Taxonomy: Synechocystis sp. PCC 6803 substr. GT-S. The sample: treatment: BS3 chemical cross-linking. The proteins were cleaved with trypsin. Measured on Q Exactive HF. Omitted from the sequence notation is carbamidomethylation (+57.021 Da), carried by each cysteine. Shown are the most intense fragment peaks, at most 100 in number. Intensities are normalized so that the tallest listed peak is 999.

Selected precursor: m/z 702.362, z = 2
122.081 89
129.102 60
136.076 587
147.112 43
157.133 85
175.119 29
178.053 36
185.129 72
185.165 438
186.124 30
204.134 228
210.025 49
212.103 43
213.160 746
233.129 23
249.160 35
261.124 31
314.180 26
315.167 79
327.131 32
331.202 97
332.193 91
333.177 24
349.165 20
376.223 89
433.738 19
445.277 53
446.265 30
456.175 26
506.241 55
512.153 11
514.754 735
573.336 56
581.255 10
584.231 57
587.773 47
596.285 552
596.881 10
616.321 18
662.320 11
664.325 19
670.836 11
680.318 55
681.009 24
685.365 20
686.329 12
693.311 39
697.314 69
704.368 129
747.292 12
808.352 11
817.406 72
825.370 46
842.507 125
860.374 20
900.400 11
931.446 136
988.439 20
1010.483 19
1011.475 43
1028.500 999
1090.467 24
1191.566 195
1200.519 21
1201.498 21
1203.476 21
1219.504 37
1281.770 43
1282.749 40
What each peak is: 129.102 -> y1-H2O; 136.076 -> Y immonium; 147.112 -> y1; 185.165 -> a2; 186.124 -> y2-H2O; 204.134 -> y2; 212.103 -> int. PN; 213.160 -> b2; 233.129 -> int. YP-CO; 261.124 -> int. YP; 314.180 -> y3-H2O; 315.167 -> y3-NH3; 327.131 -> int. PND; 332.193 -> y3; 376.223 -> b3; 445.277 -> y4; 456.175 -> int. PNDE; 506.241 -> y9-NH3++; 514.754 -> y9++; 573.336 -> y5; 584.231 -> int. PNDEQ; 587.773 -> y10-NH3++; 596.285 -> y10++; 697.314 -> int. PNDEQI; 817.406 -> y7; 931.446 -> y8; 1010.483 -> y9-H2O; 1011.475 -> y9-NH3; 1028.500 -> y9; 1191.566 -> y10
Putative IDs:
1) VLYPNDEQIQGK (prob. 99%)
Modifications: none
Calculated mass: 1402.7092 Da
Matched intensity: 80%
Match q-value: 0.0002
Stretches of unproven order: V1-L2, D6-E7